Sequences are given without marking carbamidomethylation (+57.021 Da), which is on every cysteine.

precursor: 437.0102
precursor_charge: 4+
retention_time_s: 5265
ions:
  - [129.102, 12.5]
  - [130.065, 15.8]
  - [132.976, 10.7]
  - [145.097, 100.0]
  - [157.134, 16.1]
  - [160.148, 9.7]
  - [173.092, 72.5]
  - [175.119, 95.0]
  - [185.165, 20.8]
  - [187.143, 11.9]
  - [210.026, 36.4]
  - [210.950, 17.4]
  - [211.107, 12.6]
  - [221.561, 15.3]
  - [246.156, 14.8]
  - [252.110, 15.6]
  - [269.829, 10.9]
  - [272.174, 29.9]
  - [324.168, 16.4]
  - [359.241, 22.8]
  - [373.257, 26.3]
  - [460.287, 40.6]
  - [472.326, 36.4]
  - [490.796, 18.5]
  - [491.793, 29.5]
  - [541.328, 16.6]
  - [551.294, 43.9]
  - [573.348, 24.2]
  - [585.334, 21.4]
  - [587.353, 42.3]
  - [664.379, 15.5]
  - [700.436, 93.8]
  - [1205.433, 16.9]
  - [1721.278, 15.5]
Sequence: SVHNLLVIQRPDVVR
Confidence in the match: high, 99%
Mass error: +0.5 ppm; Cleavages seen: 7 of 14; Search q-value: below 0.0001; Protein's organism: Leishmania tarentolae
Annotation:
y1: 175.119
b3: 324.168
y3: 373.257
y8(2+): 491.793
y9(2+): 541.328
b5: 551.294
y5: 585.334
b6: 664.379

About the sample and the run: Species listed for the study: Leishmania tarentolae and Trypanosoma cruzi cruzi. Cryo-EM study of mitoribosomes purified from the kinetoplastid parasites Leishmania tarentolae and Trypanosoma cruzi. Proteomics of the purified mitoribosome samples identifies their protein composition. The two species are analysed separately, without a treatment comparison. Peptides were generated by digestion with trypsin. Instrument and fragmentation method: Q Exactive, HCD.